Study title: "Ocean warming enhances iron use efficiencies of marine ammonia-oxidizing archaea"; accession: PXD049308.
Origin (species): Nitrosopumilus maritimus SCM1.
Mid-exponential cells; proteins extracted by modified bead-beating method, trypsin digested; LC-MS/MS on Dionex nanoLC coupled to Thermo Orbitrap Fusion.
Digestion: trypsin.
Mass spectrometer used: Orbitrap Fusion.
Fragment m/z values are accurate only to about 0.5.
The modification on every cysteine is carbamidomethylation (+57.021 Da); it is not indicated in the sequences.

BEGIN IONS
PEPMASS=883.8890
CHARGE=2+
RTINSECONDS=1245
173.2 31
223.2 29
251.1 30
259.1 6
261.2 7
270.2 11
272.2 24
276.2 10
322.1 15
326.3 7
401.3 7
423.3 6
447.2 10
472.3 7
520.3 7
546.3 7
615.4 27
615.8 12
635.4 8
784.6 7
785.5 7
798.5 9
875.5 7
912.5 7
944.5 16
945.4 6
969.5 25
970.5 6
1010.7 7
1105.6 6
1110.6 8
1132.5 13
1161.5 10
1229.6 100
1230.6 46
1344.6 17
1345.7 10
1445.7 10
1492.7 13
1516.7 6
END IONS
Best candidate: SYATDPYGNYYAEPR (near certain)
PTMs: none | Calculated monoisotopic mass: 1765.7584 Da | Species: Nitrosopumilus maritimus | Order not fixed by the main ion series: S1-Y2, P6-Y7, P14-R15
Ion assignments: [(1229.6, "y10"), (1230.6, "y10 M+1"), (251.1, "b2"), (223.2, "a2"), (615.4, "y10++"), (969.5, "y8"), (272.2, "y2"), (1344.6, "y11"), (322.1, "b3"), (1132.5, "y9 or b10"), (1345.7, "y11 M+1"), (1445.7, "y12"), (798.5, "y6"), (472.3, "y4"), (401.3, "y3"), (912.5, "y7"), (520.3, "b5-H2O"), (970.5, "y8 M+1"), (423.3, "b4"), (1516.7, "y13")]